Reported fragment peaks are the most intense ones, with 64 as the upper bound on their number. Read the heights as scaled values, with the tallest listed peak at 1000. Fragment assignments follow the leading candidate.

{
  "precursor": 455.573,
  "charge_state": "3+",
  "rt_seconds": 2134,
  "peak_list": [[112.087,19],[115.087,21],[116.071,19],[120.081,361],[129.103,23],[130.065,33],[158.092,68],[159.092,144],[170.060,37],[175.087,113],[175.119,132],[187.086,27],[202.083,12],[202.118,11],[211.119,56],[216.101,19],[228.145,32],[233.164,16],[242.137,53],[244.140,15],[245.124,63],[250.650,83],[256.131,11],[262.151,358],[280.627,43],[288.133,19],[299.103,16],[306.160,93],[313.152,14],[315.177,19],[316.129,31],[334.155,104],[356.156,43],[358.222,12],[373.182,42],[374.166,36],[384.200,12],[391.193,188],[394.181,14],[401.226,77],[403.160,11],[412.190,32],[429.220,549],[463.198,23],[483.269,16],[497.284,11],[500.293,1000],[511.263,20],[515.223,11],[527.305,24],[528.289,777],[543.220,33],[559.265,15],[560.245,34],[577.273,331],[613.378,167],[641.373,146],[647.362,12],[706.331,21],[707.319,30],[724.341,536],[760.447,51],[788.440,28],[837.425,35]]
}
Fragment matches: {"500.293": "a5", "528.289": "b5", "429.220": "b4", "724.341": "y5", "120.081": "immonium F", "262.151": "y2", "577.273": "y4", "391.193": "y3", "613.378": "a6", "641.373": "b6", "159.092": "immonium W", "175.119": "y1", "334.155": "int FW", "306.160": "int FW-CO", "401.226": "a4", "158.092": "b3++", "245.124": "y2-NH3", "211.119": "b2-NH3", "760.447": "a7", "280.627": "y4-NH3++", "373.182": "y3-H2O", "374.166": "y3-NH3", "837.425": "y6", "560.245": "y4-NH3", "412.190": "b4-NH3", "228.145": "b2", "316.129": "int WE", "707.319": "y5-NH3", "788.440": "b7", "463.198": "int FWE", "706.331": "y5-H2O", "511.263": "b5-NH3", "315.177": "b3", "112.087": "immonium R-NH3", "288.133": "int WE-CO", "244.140": "y2-H2O", "559.265": "y4-H2O", "202.083": "int SN", "403.160": "int WES"}
Leading candidate: ARSNVIFWESR
Confidence: 0.99
Chemical formula: C61H93N19O17; Monoisotopic mass: 1363.6997 Da; Intensity explained: 89%

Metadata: Recorded for this sample: run type: standard. The data were collected using HCD fragmentation. Source: synthetic peptides.